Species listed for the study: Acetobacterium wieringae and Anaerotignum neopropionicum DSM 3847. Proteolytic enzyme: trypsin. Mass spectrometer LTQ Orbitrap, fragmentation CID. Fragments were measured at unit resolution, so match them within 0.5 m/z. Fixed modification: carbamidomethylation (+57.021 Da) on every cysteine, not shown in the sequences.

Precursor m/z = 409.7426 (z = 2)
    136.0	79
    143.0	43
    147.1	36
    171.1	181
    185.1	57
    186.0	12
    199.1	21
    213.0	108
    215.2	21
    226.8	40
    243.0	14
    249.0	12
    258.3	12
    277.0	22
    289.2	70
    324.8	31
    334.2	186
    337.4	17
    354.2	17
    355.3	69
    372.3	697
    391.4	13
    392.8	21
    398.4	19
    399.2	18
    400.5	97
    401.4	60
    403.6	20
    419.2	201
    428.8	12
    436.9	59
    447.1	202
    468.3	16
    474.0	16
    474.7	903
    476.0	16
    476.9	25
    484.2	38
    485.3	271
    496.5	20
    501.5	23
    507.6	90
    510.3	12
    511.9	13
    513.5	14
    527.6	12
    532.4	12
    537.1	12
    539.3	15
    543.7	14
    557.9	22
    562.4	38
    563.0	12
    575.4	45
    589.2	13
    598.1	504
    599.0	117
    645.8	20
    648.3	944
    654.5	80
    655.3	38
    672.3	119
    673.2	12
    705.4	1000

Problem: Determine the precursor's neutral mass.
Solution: The m/z less the proton mass (1.00728), all multiplied by 2, is 817.471 Da.

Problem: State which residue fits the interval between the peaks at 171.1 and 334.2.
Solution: A gap of 163.1 fits tyrosine (Y), residue mass 163.1.

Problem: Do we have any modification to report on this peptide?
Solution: No modifications to list.

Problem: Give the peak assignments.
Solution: 147.1: y1; 372.3: y3; 485.3: y4; 648.3: y5; 324.8: y5++; 705.4: y6; 171.1: b2; 334.2: b3; 447.1: b4; 672.3: b6; 419.2: a4; 400.5: parent-H2O++; 136.0: imm. Y; 673.2: b6 iso1

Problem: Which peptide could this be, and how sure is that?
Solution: IGYIPQK - 99%

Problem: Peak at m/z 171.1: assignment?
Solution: Identity of m/z 171.1: b2 - the first 2 residues (IG), charge 1+.

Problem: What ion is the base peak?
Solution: Assignment for m/z 705.4: y6, i.e. the last 6 residues (GYIPQK), charge 1+.

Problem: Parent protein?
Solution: ABC transporter ATP-binding protein/permease (LNN31_01370, A0ABY6HF04, Acetobacterium wieringae), residues 577 to 583; it is shared, with other genes numbering 2.